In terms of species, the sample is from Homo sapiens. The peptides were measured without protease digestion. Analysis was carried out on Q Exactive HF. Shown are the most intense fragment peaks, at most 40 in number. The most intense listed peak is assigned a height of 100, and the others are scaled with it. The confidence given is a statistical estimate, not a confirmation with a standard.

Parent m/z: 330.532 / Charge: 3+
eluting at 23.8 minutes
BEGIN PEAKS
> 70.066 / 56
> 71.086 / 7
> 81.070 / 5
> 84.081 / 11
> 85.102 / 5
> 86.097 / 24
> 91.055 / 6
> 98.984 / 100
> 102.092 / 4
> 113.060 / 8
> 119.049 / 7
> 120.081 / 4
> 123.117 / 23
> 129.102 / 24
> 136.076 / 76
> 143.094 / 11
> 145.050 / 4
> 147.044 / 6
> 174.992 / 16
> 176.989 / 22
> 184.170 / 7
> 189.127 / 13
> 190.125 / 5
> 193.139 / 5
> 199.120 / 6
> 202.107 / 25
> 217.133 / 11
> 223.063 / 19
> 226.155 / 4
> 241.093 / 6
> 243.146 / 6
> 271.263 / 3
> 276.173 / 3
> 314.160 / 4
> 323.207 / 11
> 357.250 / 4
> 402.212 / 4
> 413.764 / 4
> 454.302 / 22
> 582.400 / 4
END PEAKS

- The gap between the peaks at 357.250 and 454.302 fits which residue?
  Delta = 97.052; match: proline (P) (residue mass 97.053).

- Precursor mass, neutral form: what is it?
  Applying (m/z − 1.00728) × 3 yields 988.574 Da.

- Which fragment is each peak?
  - imm P, 70.066
- imm K-NH3, 84.081
- imm L/I, 86.097
- imm F, 120.081
- imm Y, 136.076
- int KPP, 323.207
- y3, 357.250
- y7++, 413.764
- y4, 454.302
- y5, 582.400

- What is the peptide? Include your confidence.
  YPFKPPKI [98%]

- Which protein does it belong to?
  Ubiquitin-conjugating enzyme E2 L3 (UBE2L3, P68036), residues 61 to 68 (not unique: other genes encoding it, 1).

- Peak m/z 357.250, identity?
  The ion y3 gives the peak at m/z 357.250; it corresponds to the last 3 residues (PKI), charge 1+.

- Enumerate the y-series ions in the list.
  y3, y4, y5 and y7.